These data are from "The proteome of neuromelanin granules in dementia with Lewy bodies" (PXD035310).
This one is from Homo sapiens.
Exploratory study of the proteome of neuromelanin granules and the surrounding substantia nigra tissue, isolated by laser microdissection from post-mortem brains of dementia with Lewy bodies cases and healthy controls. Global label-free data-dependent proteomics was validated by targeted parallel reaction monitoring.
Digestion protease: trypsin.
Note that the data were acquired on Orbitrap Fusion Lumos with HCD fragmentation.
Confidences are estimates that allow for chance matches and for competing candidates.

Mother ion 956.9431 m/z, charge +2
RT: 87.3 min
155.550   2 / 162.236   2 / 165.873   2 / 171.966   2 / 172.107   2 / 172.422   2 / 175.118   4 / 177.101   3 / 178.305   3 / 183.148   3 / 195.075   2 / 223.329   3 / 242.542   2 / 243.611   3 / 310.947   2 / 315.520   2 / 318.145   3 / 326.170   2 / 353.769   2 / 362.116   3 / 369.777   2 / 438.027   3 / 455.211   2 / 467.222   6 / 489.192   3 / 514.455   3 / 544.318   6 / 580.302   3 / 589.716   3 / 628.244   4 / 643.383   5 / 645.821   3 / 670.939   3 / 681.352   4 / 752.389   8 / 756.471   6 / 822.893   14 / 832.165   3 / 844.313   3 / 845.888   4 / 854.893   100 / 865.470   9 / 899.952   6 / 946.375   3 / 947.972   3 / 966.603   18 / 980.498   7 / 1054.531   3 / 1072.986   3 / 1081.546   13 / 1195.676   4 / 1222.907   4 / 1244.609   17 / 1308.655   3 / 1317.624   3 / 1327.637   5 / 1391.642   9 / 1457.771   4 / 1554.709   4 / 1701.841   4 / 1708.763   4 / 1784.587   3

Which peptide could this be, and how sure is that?
GFPGYM[Oxidation]YTDLATIYER
Estimated confidence: 99%

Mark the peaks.
854.893	y14++
1244.609	y10
822.893	y14-CH4SO++
1081.546	y9
1391.642	y11
865.470	y7
752.389	y6
980.498	y8
467.222	y3
1327.637	y11-CH4SO
628.244	PGYM[Oxidation]Y internal
681.352	y5
175.118	y1
1554.709	y12
845.888	y14-H2O++
1708.763	y14
177.101	a2
318.145	PGY internal
580.302	y4

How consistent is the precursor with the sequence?
m/z (calc) = 956.9429; error = +0.2 ppm.

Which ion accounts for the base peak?
It is y14++ at m/z 854.893: the last 14 residues (PGYMYTDLATIYER), charge 2+.

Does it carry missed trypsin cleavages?
Missed sites: 0.